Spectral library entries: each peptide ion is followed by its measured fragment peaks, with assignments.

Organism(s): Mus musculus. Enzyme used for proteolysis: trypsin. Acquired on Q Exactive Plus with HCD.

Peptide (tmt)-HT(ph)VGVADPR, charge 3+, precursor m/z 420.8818
• m=110.072 i=23 = immonium H
• m=112.087 i=9 = immonium R-NH3
• m=115.087 i=5
• m=120.081 i=18
• m=158.092 i=8 = y1-NH3
• m=166.086 i=19
• m=175.119 i=50 = y1
• m=214.098 i=12
• m=225.637 i=12 = b2-H3PO4++
• m=230.170 i=25 = tag ion
• m=239.122 i=19
• m=241.108 i=7
• m=252.077 i=15
• m=253.119 i=14
• m=255.145 i=10 = y2-NH3
• m=255.661 i=8
• m=261.174 i=36
• m=272.172 i=100 = y2
• m=275.170 i=6 = b3-H3PO4++
• m=303.682 i=13 = b4-H3PO4++
• m=339.218 i=12
• m=340.176 i=7
• m=350.718 i=5
• m=352.671 i=8 = b4++
• m=367.229 i=10 = b1
• m=368.171 i=7
• m=372.732 i=28
• m=381.737 i=15
• m=387.563 i=8
• m=387.891 i=6
• m=389.250 i=7
• m=430.246 i=6
• m=450.266 i=16 = b2-H3PO4
• m=477.236 i=6
• m=505.232 i=15
• m=538.310 i=7
• m=606.357 i=22 = b4-H3PO4
• m=666.331 i=9
• m=684.323 i=6
• m=686.325 i=7 = b4-H2O
Estimated confidence: 99%

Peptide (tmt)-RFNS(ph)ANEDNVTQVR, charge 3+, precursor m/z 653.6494
• m=101.072 i=6 = immonium Q
• m=102.055 i=6 = immonium E
• m=110.072 i=20
• m=158.092 i=5 = y1-NH3
• m=175.119 i=21 = y1
• m=230.170 i=18 = tag ion
• m=248.180 i=8
• m=324.196 i=7 = b3++
• m=358.706 i=24 = y6++
• m=371.712 i=5
• m=376.276 i=10
• m=380.228 i=6
• m=394.224 i=7 = b5-H3PO4++
• m=424.785 i=5
• m=451.245 i=8 = b6-H3PO4++
• m=451.740 i=5
• m=503.294 i=18 = y4
• m=512.305 i=5
• m=515.767 i=6 = b7-H3PO4++
• m=549.318 i=5
• m=573.280 i=16 = y10++
• m=602.366 i=6 = y5
• m=605.865 i=7
• m=609.642 i=5
• m=614.985 i=13
• m=615.316 i=36
• m=620.655 i=6
• m=620.989 i=100 = p-H3PO4+++
• m=626.992 i=33
• m=630.307 i=7 = b9-H3PO4++
• m=630.344 i=7
• m=634.853 i=5
• m=644.863 i=9
• m=647.976 i=5 = p-NH3+++
• m=716.407 i=18 = y6
• m=831.431 i=11 = y7
• m=852.914 i=6
• m=960.469 i=5 = y8
• m=1074.515 i=5 = y9
• m=1145.552 i=6 = y10
Estimated confidence: 99%

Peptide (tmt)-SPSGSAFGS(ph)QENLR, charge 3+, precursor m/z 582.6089
• m=110.072 i=10
• m=120.081 i=100 = immonium F
• m=175.119 i=20 = y1
• m=184.097 i=6
• m=191.118 i=5
• m=230.170 i=38 = tag ion
• m=288.203 i=8 = y2
• m=305.164 i=6
• m=314.168 i=10
• m=317.202 i=16 = b1
• m=341.660 i=7
• m=364.688 i=5 = y6-H3PO4++
• m=376.276 i=21
• m=384.686 i=8
• m=393.199 i=21 = y7-H3PO4++
• m=402.247 i=12 = y3
• m=466.731 i=5 = y8-H3PO4++
• m=472.302 i=6
• m=516.617 i=15
• m=523.310 i=6
• m=531.288 i=16 = y4
• m=550.005 i=11
• m=550.339 i=82
• m=556.343 i=33
• m=558.307 i=15 = b4
• m=617.343 i=8 = a5
• m=627.331 i=25 = b5-H2O
• m=642.365 i=8
• m=645.341 i=37 = b5
• m=659.348 i=6 = y5
• m=688.381 i=17 = a6
• m=698.369 i=8 = b6-H2O
• m=716.378 i=53 = b6
• m=728.365 i=11 = y6-H3PO4
• m=745.939 i=11
• m=746.444 i=13
• m=768.367 i=7
• m=785.389 i=59 = y7-H3PO4
• m=863.441 i=6 = b7
• m=932.459 i=24 = y8-H3PO4
Estimated confidence: 99%

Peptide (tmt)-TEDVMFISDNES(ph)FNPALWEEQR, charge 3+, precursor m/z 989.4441
• m=104.053 i=12 = immonium M
• m=120.081 i=75 = immonium F
• m=136.076 i=7
• m=138.055 i=7
• m=141.102 i=15 = int. PA-CO
• m=169.097 i=34 = int. PA
• m=175.119 i=33 = y1
• m=212.103 i=11 = int. NP
• m=227.103 i=10
• m=230.170 i=16 = tag ion
• m=272.172 i=14
• m=282.181 i=12 = int. PAL
• m=283.141 i=7 = int. NPA
• m=286.150 i=7 = y2-NH3
• m=303.178 i=43 = y2
• m=313.115 i=9
• m=329.239 i=8
• m=376.276 i=10
• m=432.221 i=32 = y3
• m=442.172 i=9
• m=514.762 i=13 = y8++
• m=525.789 i=8
• m=561.263 i=68 = y4
• m=575.287 i=39 = b3
• m=575.825 i=8
• m=674.356 i=46 = b4
• m=747.342 i=100 = y5
• m=805.397 i=86 = b5
• m=860.427 i=38 = y6
• m=924.475 i=10 = a6
• m=931.463 i=12 = y7
• m=951.460 i=6
• m=952.465 i=86 = b6
• m=1028.516 i=89 = y8
• m=1040.497 i=8
• m=1065.549 i=56 = b7
• m=1142.560 i=22 = y9
• m=1152.580 i=14 = b8
• m=1267.611 i=15 = b9
• m=1299.600 i=11
Estimated confidence: 99%

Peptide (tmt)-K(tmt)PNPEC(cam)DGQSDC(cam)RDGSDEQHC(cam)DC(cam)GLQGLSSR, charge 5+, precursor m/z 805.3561
• m=110.072 i=100 = immonium H
• m=175.119 i=24 = y1
• m=230.170 i=33 = tag ion
• m=294.217 i=30 = b1++
• m=349.184 i=22 = y3
• m=399.766 i=26 = b3++
• m=512.813 i=21 = b5++
• m=519.289 i=47 = y5
• m=587.425 i=26 = b1
• m=647.351 i=37 = y6
• m=650.342 i=55 = b7++
• m=673.327 i=46
• m=695.306 i=32 = y12++
• m=733.821 i=20
• m=755.891 i=34
• m=756.925 i=56
• m=757.436 i=77
• m=762.572 i=31
• m=762.828 i=27
• m=772.397 i=44
• m=773.431 i=28
• m=779.652 i=42 = y20+++
• m=779.984 i=82 = y20+++ isotope
• m=793.023 i=42 = b17+++
• m=795.832 i=20
• m=797.407 i=23
• m=801.952 i=35 = p-NH3^5
• m=802.150 i=71 = p-NH3^5 isotope
• m=802.349 i=63 = p-NH3^5 2nd isotope
• m=802.556 i=42 = p-NH3^5 3rd isotope
• m=817.471 i=27
• m=836.039 i=44 = b18+++
• m=843.912 i=100 = b11++
• m=844.900 i=27
• m=845.354 i=21
• m=878.723 i=58 = b19+++
• m=943.481 i=23
• m=977.481 i=35 = y9
• m=1092.510 i=38 = y10
• m=1252.541 i=46 = y11
Estimated confidence: 99%